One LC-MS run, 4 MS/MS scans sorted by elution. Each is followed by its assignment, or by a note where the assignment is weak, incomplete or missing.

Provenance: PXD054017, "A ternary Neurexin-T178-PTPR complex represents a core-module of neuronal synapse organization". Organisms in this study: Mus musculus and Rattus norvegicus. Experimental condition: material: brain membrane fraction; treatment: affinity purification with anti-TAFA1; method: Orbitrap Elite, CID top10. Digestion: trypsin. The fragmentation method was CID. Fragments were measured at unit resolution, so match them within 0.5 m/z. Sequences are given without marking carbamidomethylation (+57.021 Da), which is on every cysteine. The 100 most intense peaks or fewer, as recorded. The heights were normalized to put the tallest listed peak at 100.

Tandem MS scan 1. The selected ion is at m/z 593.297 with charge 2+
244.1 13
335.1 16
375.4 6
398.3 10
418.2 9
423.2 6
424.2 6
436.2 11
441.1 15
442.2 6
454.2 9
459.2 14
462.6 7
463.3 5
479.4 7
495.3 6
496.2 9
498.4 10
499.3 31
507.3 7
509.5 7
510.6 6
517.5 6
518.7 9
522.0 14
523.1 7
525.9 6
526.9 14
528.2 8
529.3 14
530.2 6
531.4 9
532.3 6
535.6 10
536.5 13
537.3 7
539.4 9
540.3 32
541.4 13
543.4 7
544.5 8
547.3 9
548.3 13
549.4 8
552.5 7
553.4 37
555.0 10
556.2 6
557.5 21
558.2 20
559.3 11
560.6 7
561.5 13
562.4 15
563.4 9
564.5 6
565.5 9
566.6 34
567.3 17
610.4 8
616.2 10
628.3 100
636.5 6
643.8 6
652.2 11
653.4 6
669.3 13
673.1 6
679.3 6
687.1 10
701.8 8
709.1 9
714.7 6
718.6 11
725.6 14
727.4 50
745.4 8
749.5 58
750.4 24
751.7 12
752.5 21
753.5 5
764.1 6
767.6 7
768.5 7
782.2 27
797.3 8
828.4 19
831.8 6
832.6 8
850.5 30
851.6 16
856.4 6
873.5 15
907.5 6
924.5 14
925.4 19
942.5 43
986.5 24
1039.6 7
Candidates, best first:
1. DQNTVET(-18.01)LQR, 50%
2. DQNTVE(-18.01)TLQR, 30%
3. something else, 20%
Too few site-determining ions to place the modification firmly.
Identified fragments (best match): 499.3 y4, 628.3 y5, 727.4 y6, 828.4 y7, 942.5 y8, 244.1 b2, 459.2 b4, 398.3 y3-H2O, 610.4 y5-H2O, 924.5 y8-H2O, 925.4 y8-NH3, 441.1 b4-H2O, 540.3 b5-H2O, 669.3 b6-H2O, 541.4 b5-H2O isotope

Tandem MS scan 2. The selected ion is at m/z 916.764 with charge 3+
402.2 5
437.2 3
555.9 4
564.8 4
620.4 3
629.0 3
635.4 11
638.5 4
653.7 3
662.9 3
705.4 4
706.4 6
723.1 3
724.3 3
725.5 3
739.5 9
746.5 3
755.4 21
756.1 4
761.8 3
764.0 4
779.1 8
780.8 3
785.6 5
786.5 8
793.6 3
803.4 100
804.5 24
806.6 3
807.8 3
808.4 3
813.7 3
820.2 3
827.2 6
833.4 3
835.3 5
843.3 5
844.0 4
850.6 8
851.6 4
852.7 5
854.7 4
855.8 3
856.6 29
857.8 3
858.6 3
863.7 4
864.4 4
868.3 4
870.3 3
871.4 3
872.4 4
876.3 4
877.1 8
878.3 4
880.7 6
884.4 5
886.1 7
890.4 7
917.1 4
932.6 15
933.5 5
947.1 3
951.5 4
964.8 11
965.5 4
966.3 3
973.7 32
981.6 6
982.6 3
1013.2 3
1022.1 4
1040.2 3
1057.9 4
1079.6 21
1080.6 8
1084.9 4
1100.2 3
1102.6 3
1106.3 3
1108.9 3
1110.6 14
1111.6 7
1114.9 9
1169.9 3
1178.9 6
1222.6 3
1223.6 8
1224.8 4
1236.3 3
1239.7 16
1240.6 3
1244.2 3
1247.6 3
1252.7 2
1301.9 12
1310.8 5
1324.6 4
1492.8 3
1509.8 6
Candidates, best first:
1. AYHE(-18.01)QLSVAEITNACFEPANQM(+15.99)VK, 50%
2. AYHEQLS(-18.01)VAEITNACFEPANQM(+15.99)VK, 30%
3. something else, 20%
Too few site-determining ions to place the modification firmly.
Identified fragments (best match): 635.4 y5, 803.4 y7, 932.6 y8, 1079.6 y9, 1239.7 y10, 884.4 y15 2+, 724.3 b6, 981.6 b9, 1110.6 b10, 1223.6 b11, 1324.6 b12, 662.9 b12 2+, 1509.8 b14, 755.4 b14 2+, 973.7 b17 2+, 1022.1 b18 2+, 1114.9 b20 2+, 1301.9 b23 2+, 786.5 y7-NH3, 1222.6 y10-NH3, 964.8 b17-H2O 2+, 804.5 y7 isotope, 933.5 y8 isotope, 982.6 b9 isotope, 1080.6 y9 isotope, 1111.6 b10 isotope, 1224.8 b11 isotope, 1240.6 y10 isotope

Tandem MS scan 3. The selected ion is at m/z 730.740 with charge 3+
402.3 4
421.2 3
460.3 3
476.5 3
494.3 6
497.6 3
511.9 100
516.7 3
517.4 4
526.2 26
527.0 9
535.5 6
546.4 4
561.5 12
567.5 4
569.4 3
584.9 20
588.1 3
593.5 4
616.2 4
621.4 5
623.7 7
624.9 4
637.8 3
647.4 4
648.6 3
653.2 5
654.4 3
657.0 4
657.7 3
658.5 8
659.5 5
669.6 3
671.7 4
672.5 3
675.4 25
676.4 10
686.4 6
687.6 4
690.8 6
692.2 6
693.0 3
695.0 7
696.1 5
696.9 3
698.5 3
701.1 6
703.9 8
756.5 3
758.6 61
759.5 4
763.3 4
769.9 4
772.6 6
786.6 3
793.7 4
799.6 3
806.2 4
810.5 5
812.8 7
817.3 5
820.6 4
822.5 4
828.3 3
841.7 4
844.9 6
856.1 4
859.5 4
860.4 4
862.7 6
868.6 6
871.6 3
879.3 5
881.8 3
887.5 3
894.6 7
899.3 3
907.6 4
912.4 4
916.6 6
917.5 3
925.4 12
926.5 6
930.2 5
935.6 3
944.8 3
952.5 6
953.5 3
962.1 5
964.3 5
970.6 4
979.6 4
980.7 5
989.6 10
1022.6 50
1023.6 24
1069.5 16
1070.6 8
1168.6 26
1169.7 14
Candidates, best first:
1. VGINYQPPTVVPGGD(-18.01)LAKVQR, 80%
2. something else, 20%
Identified fragments: 402.3 y3, 868.6 y8, 925.4 y9, 1022.6 y10, 511.9 y10 2+, 561.5 y11 2+, 758.6 y15 2+, 675.4 b6, 970.6 b9, 1069.5 b10, 1168.6 b11, 584.9 b11 2+, 526.2 b10-H2O 2+, 676.4 b6 isotope, 926.5 y9 isotope, 1023.6 y10 isotope, 1070.6 b10 isotope, 1169.7 b11 isotope

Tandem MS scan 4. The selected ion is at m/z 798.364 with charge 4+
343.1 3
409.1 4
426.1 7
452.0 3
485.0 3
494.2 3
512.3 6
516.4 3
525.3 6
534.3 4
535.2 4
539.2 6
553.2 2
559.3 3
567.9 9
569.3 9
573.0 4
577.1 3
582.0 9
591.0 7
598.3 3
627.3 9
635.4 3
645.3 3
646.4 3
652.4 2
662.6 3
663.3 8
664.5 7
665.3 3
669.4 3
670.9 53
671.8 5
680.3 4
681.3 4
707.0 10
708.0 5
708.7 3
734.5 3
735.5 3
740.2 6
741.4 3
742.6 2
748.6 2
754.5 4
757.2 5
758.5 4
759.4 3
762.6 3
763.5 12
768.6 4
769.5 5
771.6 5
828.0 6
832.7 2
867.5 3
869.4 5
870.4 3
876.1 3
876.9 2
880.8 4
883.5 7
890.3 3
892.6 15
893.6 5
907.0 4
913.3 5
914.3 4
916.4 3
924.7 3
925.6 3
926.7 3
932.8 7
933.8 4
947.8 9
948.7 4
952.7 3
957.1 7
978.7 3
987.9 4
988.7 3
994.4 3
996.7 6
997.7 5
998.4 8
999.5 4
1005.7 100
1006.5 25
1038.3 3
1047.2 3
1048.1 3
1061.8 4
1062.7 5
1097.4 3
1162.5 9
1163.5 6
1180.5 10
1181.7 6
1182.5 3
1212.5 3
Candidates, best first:
1. EAGHGTQKEEIPEEELAEDVEEIDHAER picked at isotope +1, 55%
2. EAGHGTQ(+0.98)KEEIPEEELAEDVEEIDHAER, 5%
3. something else, 40%
The extra dalton could be deamidation or an isotope peak.
Identified fragments (best match): 512.3 y4, 627.3 y5, 869.4 y7, 998.4 y8, 1212.5 y10, 707.0 y12 2+, 763.5 y13 2+, 892.6 y15 2+, 1005.7 y17 2+, 670.9 y17 3+, 553.2 b6, 1180.5 b11, 947.8 y16-H2O 2+, 663.3 b7-H2O, 1162.5 b11-H2O, 582.0 b11-H2O 2+, 870.4 y7 isotope, 999.5 y8 isotope, 1181.7 b11 isotope